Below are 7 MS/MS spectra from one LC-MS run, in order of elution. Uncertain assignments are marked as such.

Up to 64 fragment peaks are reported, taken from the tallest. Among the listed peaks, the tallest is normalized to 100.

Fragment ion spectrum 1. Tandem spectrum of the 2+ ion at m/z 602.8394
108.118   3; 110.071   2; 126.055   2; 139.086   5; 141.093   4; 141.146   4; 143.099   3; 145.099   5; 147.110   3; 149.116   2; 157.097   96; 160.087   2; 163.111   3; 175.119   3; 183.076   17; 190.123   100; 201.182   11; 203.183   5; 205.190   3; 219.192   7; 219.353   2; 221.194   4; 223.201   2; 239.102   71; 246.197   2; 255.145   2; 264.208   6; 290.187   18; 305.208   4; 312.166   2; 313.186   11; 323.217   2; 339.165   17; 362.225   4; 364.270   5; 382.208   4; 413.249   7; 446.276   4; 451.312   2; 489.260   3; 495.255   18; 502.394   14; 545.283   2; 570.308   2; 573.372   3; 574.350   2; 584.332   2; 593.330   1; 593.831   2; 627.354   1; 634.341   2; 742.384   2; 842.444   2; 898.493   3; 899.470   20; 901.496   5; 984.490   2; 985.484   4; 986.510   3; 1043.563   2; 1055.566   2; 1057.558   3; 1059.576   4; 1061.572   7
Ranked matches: {"[iTRAQ8plex]-GSQGLQGPR with an M+1 precursor": 0.55}
Explained peaks:
108.118   3 <?>; 110.071   2 <?>; 126.055   2 <?>; 139.086   5 <?>; 141.093   4 <?>; 141.146   4 <?>; 143.099   3 <?>; 145.099   5 <?>; 147.110   3 <?>; 149.116   2 <?>; 157.097   96 <?>; 160.087   2 <?>; 163.111   3 <?>; 175.119   3 <y1>; 183.076   17 <?>; 190.123   100 <?>; 201.182   11 <?>; 203.183   5 <?>; 205.190   3 <?>; 219.192   7 <?>; 219.353   2 <?>; 221.194   4 <?>; 223.201   2 <?>; 239.102   71 <?>; 246.197   2 <?>; 255.145   2 <y2-NH3>; 264.208   6 <?>; 290.187   18 <?>; 305.208   4 <?>; 312.166   2 <y3-NH3>; 313.186   11 <?>; 323.217   2 <?>; 339.165   17 <?>; 362.225   4 <?>; 364.270   5 <?>; 382.208   4 <?>; 413.249   7 <?>; 446.276   4 <?>; 451.312   2 <?>; 489.260   3 <?>; 495.255   18 <?>; 502.394   14 <?>; 545.283   2 <?>; 570.308   2 <?>; 573.372   3 <?>; 574.350   2 <?>; 584.332   2 <?>; 593.330   1 <p-H2O 2+>; 593.831   2 <p-NH3 2+>; 627.354   1 <y6>; 634.341   2 <b4>; 742.384   2 <?>; 842.444   2 <y8>; 898.493   3 <?>; 899.470   20 <?>; 901.496   5 <?>; 984.490   2 <?>; 985.484   4 <?>; 986.510   3 <?>; 1043.563   2 <?>; 1055.566   2 <?>; 1057.558   3 <?>; 1059.576   4 <?>; 1061.572   7 <?>

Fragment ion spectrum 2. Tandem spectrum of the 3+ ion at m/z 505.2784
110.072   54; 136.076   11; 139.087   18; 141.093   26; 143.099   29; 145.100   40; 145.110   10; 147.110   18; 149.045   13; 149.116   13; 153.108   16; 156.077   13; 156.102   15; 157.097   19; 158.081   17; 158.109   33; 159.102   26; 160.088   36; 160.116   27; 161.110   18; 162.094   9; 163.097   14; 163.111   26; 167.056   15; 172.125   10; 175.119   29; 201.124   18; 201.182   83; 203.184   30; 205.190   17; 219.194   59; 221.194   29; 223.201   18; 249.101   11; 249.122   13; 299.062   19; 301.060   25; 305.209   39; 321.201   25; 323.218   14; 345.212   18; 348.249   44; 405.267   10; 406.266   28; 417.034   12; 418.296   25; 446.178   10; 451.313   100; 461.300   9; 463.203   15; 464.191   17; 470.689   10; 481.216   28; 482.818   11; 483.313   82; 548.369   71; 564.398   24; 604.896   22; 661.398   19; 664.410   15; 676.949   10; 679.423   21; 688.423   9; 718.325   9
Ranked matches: {"QHSQPASVDLK[iTRAQ8plex]": 0.65}
Explained peaks:
110.072   54 <immonium H>; 136.076   11 <?>; 139.087   18 <?>; 141.093   26 <?>; 143.099   29 <?>; 145.100   40 <?>; 145.110   10 <?>; 147.110   18 <?>; 149.045   13 <?>; 149.116   13 <?>; 153.108   16 <?>; 156.077   13 <?>; 156.102   15 <?>; 157.097   19 <?>; 158.081   17 <?>; 158.109   33 <?>; 159.102   26 <?>; 160.088   36 <?>; 160.116   27 <?>; 161.110   18 <?>; 162.094   9 <?>; 163.097   14 <?>; 163.111   26 <?>; 167.056   15 <?>; 172.125   10 <?>; 175.119   29 <?>; 201.124   18 <?>; 201.182   83 <?>; 203.184   30 <?>; 205.190   17 <?>; 219.194   59 <?>; 221.194   29 <?>; 223.201   18 <?>; 249.101   11 <b2-NH3>; 249.122   13 <?>; 299.062   19 <?>; 301.060   25 <?>; 305.209   39 <?>; 321.201   25 <?>; 323.218   14 <?>; 345.212   18 <?>; 348.249   44 <?>; 405.267   10 <?>; 406.266   28 <?>; 417.034   12 <?>; 418.296   25 <?>; 446.178   10 <?>; 451.313   100 <y1>; 461.300   9 <?>; 463.203   15 <b4-H2O>; 464.191   17 <b4-NH3>; 470.689   10 <?>; 481.216   28 <b4>; 482.818   11 <?>; 483.313   82 <?>; 548.369   71 <?>; 564.398   24 <y2>; 604.896   22 <?>; 661.398   19 <?>; 664.410   15 <?>; 676.949   10 <?>; 679.423   21 <y3>; 688.423   9 <?>; 718.325   9 <b7-H2O>

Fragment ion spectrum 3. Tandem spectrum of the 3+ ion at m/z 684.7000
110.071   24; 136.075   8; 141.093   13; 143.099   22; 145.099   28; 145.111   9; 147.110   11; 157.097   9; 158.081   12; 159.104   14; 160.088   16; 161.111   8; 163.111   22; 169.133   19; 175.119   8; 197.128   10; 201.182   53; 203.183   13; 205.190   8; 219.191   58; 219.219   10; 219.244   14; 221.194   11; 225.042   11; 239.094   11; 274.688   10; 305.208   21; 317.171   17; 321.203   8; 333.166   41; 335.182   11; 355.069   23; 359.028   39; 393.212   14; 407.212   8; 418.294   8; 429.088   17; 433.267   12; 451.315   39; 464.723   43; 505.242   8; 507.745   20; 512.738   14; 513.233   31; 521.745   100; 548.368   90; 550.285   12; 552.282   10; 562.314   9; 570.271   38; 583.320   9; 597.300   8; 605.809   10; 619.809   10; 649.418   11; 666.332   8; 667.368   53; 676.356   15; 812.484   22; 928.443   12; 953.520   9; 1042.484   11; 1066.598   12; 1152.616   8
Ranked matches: {"[iTRAQ8plex]-QEGGHDNPVYTPK[iTRAQ8plex] with an M+2 precursor": 0.99}
Explained peaks:
110.071   24 <immonium H>; 136.075   8 <immonium Y>; 141.093   13 <?>; 143.099   22 <?>; 145.099   28 <?>; 145.111   9 <?>; 147.110   11 <?>; 157.097   9 <?>; 158.081   12 <?>; 159.104   14 <?>; 160.088   16 <?>; 161.111   8 <?>; 163.111   22 <?>; 169.133   19 <PV-CO internal>; 175.119   8 <?>; 197.128   10 <PV internal>; 201.182   53 <?>; 203.183   13 <?>; 205.190   8 <?>; 219.191   58 <?>; 219.219   10 <?>; 219.244   14 <?>; 221.194   11 <?>; 225.042   11 <?>; 239.094   11 <?>; 274.688   10 <y2 2+>; 305.208   21 <?>; 317.171   17 <?>; 321.203   8 <?>; 333.166   41 <?>; 335.182   11 <?>; 355.069   23 <?>; 359.028   39 <?>; 393.212   14 <?>; 407.212   8 <b5 2+>; 418.294   8 <?>; 429.088   17 <?>; 433.267   12 <b1>; 451.315   39 <y1>; 464.723   43 <b6 2+>; 505.242   8 <?>; 507.745   20 <?>; 512.738   14 <b7-H2O 2+>; 513.233   31 <b7-NH3 2+>; 521.745   100 <b7 2+>; 548.368   90 <y2>; 550.285   12 <?>; 552.282   10 <?>; 562.314   9 <b2>; 570.271   38 <b8 2+>; 583.320   9 <?>; 597.300   8 <?>; 605.809   10 <?>; 619.809   10 <b9 2+>; 649.418   11 <y3>; 666.332   8 <?>; 667.368   53 <?>; 676.356   15 <b4>; 812.484   22 <y4>; 928.443   12 <b6>; 953.520   9 <?>; 1042.484   11 <b7>; 1066.598   12 <?>; 1152.616   8 <?>

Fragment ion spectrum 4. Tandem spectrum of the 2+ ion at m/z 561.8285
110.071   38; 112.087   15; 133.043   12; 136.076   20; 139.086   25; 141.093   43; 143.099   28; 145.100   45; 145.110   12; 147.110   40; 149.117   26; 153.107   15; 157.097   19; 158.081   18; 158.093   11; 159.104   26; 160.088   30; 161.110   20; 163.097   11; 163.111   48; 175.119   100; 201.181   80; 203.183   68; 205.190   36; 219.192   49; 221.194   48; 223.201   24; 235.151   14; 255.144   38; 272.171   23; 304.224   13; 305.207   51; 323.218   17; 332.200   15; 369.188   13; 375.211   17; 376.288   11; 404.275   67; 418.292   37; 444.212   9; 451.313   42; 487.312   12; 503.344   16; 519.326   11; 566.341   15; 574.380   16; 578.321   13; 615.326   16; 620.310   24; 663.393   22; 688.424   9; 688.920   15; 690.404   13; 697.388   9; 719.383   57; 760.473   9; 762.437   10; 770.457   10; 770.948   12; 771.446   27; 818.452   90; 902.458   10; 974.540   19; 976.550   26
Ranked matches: {"[iTRAQ8plex]-VVAYNPR": 0.98}
Explained peaks:
110.071   38 <?>; 112.087   15 <immonium R-NH3>; 133.043   12 <?>; 136.076   20 <immonium Y>; 139.086   25 <?>; 141.093   43 <?>; 143.099   28 <?>; 145.100   45 <?>; 145.110   12 <?>; 147.110   40 <?>; 149.117   26 <?>; 153.107   15 <?>; 157.097   19 <?>; 158.081   18 <?>; 158.093   11 <y1-NH3>; 159.104   26 <?>; 160.088   30 <?>; 161.110   20 <?>; 163.097   11 <?>; 163.111   48 <?>; 175.119   100 <y1>; 201.181   80 <?>; 203.183   68 <?>; 205.190   36 <?>; 219.192   49 <?>; 221.194   48 <?>; 223.201   24 <?>; 235.151   14 <?>; 255.144   38 <y2-NH3>; 272.171   23 <y2>; 304.224   13 <?>; 305.207   51 <?>; 323.218   17 <?>; 332.200   15 <?>; 369.188   13 <y3-NH3>; 375.211   17 <?>; 376.288   11 <a1>; 404.275   67 <b1>; 418.292   37 <?>; 444.212   9 <?>; 451.313   42 <?>; 487.312   12 <?>; 503.344   16 <b2>; 519.326   11 <?>; 566.341   15 <?>; 574.380   16 <b3>; 578.321   13 <?>; 615.326   16 <?>; 620.310   24 <y5>; 663.393   22 <?>; 688.424   9 <?>; 688.920   15 <?>; 690.404   13 <?>; 697.388   9 <?>; 719.383   57 <y6>; 760.473   9 <?>; 762.437   10 <?>; 770.457   10 <?>; 770.948   12 <?>; 771.446   27 <?>; 818.452   90 <?>; 902.458   10 <?>; 974.540   19 <?>; 976.550   26 <?>

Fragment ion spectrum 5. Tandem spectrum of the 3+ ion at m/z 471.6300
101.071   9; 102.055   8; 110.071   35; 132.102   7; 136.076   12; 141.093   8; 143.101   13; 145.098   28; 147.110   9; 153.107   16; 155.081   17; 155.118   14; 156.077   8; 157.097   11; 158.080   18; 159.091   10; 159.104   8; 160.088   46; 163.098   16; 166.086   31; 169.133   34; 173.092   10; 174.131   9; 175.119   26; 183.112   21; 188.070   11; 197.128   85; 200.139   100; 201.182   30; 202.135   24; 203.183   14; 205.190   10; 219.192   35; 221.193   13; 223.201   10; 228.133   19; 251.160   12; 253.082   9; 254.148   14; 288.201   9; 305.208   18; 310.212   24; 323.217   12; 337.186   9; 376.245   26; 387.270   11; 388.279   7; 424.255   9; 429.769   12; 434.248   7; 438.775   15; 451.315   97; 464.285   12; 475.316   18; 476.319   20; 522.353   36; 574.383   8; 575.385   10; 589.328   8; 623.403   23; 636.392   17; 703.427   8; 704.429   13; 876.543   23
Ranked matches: {"NLPVIPGVTAK[iTRAQ8plex]": 0.99}
Explained peaks:
101.071   9 <?>; 102.055   8 <?>; 110.071   35 <?>; 132.102   7 <?>; 136.076   12 <?>; 141.093   8 <?>; 143.101   13 <?>; 145.098   28 <?>; 147.110   9 <?>; 153.107   16 <?>; 155.081   17 <?>; 155.118   14 <?>; 156.077   8 <?>; 157.097   11 <?>; 158.080   18 <?>; 159.091   10 <?>; 159.104   8 <?>; 160.088   46 <?>; 163.098   16 <?>; 166.086   31 <?>; 169.133   34 <?>; 173.092   10 <?>; 174.131   9 <?>; 175.119   26 <?>; 183.112   21 <?>; 188.070   11 <?>; 197.128   85 <?>; 200.139   100 <a2>; 201.182   30 <?>; 202.135   24 <?>; 203.183   14 <?>; 205.190   10 <?>; 219.192   35 <?>; 221.193   13 <?>; 223.201   10 <?>; 228.133   19 <b2>; 251.160   12 <?>; 253.082   9 <?>; 254.148   14 <PGV internal>; 288.201   9 <?>; 305.208   18 <?>; 310.212   24 <LPV internal>; 323.217   12 <?>; 337.186   9 <?>; 376.245   26 <?>; 387.270   11 <?>; 388.279   7 <?>; 424.255   9 <b4>; 429.769   12 <y6-H2O 2+>; 434.248   7 <?>; 438.775   15 <y6 2+>; 451.315   97 <y1>; 464.285   12 <PVIPG internal>; 475.316   18 <?>; 476.319   20 <?>; 522.353   36 <y2>; 574.383   8 <?>; 575.385   10 <?>; 589.328   8 <?>; 623.403   23 <y3>; 636.392   17 <?>; 703.427   8 <?>; 704.429   13 <?>; 876.543   23 <y6>

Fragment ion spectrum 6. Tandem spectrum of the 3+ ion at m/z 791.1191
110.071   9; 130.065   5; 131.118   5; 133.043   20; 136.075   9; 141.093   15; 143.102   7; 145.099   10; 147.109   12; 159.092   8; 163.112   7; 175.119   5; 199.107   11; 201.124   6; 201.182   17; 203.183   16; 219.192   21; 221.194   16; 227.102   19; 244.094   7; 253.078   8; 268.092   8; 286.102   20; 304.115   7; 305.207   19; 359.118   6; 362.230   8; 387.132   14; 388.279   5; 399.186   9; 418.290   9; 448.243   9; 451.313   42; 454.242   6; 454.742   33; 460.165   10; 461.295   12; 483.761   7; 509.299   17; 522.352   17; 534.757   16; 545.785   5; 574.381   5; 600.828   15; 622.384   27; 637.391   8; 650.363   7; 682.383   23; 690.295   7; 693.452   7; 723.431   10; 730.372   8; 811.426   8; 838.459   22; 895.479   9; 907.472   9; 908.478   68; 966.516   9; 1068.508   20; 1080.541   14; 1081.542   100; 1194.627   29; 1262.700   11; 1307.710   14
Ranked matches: {"DSTLFIK[iTRAQ8plex]PELTANWK[iTRAQ8plex]": 0.65}
Explained peaks:
110.071   9 <?>; 130.065   5 <?>; 131.118   5 <?>; 133.043   20 <?>; 136.075   9 <?>; 141.093   15 <?>; 143.102   7 <?>; 145.099   10 <?>; 147.109   12 <?>; 159.092   8 <immonium W>; 163.112   7 <?>; 175.119   5 <?>; 199.107   11 <?>; 201.124   6 <?>; 201.182   17 <?>; 203.183   16 <?>; 219.192   21 <?>; 221.194   16 <?>; 227.102   19 <?>; 244.094   7 <?>; 253.078   8 <?>; 268.092   8 <?>; 286.102   20 <b3-H2O>; 304.115   7 <b3>; 305.207   19 <?>; 359.118   6 <?>; 362.230   8 <?>; 387.132   14 <?>; 388.279   5 <?>; 399.186   9 <b4-H2O>; 418.290   9 <?>; 448.243   9 <?>; 451.313   42 <y1>; 454.242   6 <?>; 454.742   33 <?>; 460.165   10 <?>; 461.295   12 <?>; 483.761   7 <?>; 509.299   17 <?>; 522.352   17 <?>; 534.757   16 <?>; 545.785   5 <?>; 574.381   5 <?>; 600.828   15 <?>; 622.384   27 <?>; 637.391   8 <y2>; 650.363   7 <?>; 682.383   23 <?>; 690.295   7 <?>; 693.452   7 <?>; 723.431   10 <?>; 730.372   8 <?>; 811.426   8 <?>; 838.459   22 <?>; 895.479   9 <?>; 907.472   9 <?>; 908.478   68 <?>; 966.516   9 <?>; 1068.508   20 <?>; 1080.541   14 <?>; 1081.542   100 <?>; 1194.627   29 <?>; 1262.700   11 <y8>; 1307.710   14 <?>

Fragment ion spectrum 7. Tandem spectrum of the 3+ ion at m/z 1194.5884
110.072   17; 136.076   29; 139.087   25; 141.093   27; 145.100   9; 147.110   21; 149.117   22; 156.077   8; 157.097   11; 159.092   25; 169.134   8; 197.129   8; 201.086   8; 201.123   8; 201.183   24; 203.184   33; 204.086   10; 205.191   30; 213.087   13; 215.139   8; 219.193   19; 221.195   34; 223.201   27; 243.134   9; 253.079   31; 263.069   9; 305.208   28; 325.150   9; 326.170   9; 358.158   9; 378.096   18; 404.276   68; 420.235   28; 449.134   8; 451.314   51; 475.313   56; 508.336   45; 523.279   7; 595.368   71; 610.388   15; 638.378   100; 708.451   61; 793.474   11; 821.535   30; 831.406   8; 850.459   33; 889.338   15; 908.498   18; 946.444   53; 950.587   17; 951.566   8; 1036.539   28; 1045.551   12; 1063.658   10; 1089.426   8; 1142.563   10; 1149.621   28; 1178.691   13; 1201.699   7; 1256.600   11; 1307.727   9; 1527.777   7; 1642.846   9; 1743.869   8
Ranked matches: {"[iTRAQ8plex]-VAYPDWIM[Oxidation]DDAELTNGYEDLEILSGK[iTRAQ8plex]": 0.99}
Explained peaks:
110.072   17 <?>; 136.076   29 <immonium Y>; 139.087   25 <?>; 141.093   27 <?>; 145.100   9 <?>; 147.110   21 <?>; 149.117   22 <?>; 156.077   8 <?>; 157.097   11 <?>; 159.092   25 <immonium W>; 169.134   8 <?>; 197.129   8 <LT-H2O internal>; 201.086   8 <AE internal>; 201.123   8 <LS internal>; 201.183   24 <?>; 203.184   33 <?>; 204.086   10 <?>; 205.191   30 <?>; 213.087   13 <PD internal>; 215.139   8 <LT internal>; 219.193   19 <?>; 221.195   34 <?>; 223.201   27 <?>; 243.134   9 <EL internal>; 253.079   31 <?>; 263.069   9 <M[Oxidation]D internal>; 305.208   28 <?>; 325.150   9 <?>; 326.170   9 <?>; 358.158   9 <EDL internal>; 378.096   18 <M[Oxidation]DD internal>; 404.276   68 <b1>; 420.235   28 <?>; 449.134   8 <M[Oxidation]DDA internal>; 451.314   51 <y1>; 475.313   56 <b2>; 508.336   45 <y2>; 523.279   7 <?>; 595.368   71 <y3>; 610.388   15 <a3>; 638.378   100 <b3>; 708.451   61 <y4>; 793.474   11 <?>; 821.535   30 <y5>; 831.406   8 <?>; 850.459   33 <b5>; 889.338   15 <?>; 908.498   18 <?>; 946.444   53 <?>; 950.587   17 <y6>; 951.566   8 <?>; 1036.539   28 <b6>; 1045.551   12 <?>; 1063.658   10 <y7>; 1089.426   8 <?>; 1142.563   10 <?>; 1149.621   28 <b7>; 1178.691   13 <y8>; 1201.699   7 <?>; 1256.600   11 <?>; 1307.727   9 <y9>; 1527.777   7 <?>; 1642.846   9 <?>; 1743.869   8 <?>

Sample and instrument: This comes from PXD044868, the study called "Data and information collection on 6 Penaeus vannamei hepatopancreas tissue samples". The analysed material came from Penaeus vannamei. For digestion, trypsin was used. Instrument for these spectra: Q Exactive HF.